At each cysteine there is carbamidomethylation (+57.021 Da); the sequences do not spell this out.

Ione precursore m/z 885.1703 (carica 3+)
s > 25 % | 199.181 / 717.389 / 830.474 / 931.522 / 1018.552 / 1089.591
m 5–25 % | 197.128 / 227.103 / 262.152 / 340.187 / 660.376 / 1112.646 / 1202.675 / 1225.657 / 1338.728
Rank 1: ILPQELHLPAPEILASTLGAEVVSR (prob. 90%)
Modified residues: none
Precursor error: +1.5 ppm
Backbone bonds with an ion: 8 of 24
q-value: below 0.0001
Order not fixed by the main ion series: I1-A10, P11-I13, G19-V23, S24-R25
Peak identities:
mz,ion
199.181,a2
227.103,internal-PE
262.152,y2
340.187,internal-PEI
717.389,y7
830.474,y8
931.522,y9
1018.552,y10
1089.591,y11
1112.646,b10
1202.675,y12

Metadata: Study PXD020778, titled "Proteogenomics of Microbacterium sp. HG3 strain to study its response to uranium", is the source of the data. Material from Microbacterium sp. was analysed. Experimental condition: strain: HG3. The peptides result from digestion with trypsin. Source instrument: Q Exactive HF.